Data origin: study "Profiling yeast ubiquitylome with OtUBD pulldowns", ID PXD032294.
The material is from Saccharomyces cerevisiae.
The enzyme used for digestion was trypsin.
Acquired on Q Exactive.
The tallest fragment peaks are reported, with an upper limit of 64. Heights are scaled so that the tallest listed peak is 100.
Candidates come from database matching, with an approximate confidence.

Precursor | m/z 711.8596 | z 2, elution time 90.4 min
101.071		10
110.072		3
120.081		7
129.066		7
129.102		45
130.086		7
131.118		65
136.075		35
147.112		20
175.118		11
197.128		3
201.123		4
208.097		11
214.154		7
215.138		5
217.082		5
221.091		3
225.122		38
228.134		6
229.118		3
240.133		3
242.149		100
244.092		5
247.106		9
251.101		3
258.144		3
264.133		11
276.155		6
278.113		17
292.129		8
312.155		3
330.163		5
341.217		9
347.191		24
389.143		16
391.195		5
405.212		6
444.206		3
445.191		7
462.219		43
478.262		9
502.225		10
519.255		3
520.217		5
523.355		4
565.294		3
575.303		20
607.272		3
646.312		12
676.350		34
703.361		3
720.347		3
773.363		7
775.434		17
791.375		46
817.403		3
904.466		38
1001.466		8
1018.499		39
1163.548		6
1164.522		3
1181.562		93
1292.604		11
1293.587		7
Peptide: IQYNLDTIDAEK (confident, 99%)
Calculated mass: 1421.7038 Da
Matched intensity: 78%
Backbone bonds with an ion: 10 of 11
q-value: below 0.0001
From protein: Nucleoporin NUP133 (NUP133, P36161)
Residues: 947-958
Neutral mass: 1421.705 Da
Ion assignments:
ion	m/z
y1	147.112
y2	276.155
y3	347.191
y4	462.219
y5	575.303
y6	676.350
y7	791.375
y8	904.466
y9	1018.499
y10	1181.562
b2	242.149
b3	405.212
b4	519.255
y1-H2O	129.102
y1-NH3	130.086
y2-H2O	258.144
y3-NH3	330.163
y4-H2O	444.206
y4-NH3	445.191
y7-H2O	773.363
y9-NH3	1001.466
y10-H2O	1163.548
y11-NH3	1292.604
y11-H2O 2+	646.312
b2-NH3	225.122
b4-NH3	502.225
a2	214.154
int. TI-H2O	197.128
int. LD-CO	201.123
int. TI	215.138
int. DT	217.082
int. NL	228.134
int. LD	229.118
int. QY-CO	264.133
int. YN	278.113
int. QY	292.129
int. YNL	391.195
Q immonium	101.071
Y immonium	136.075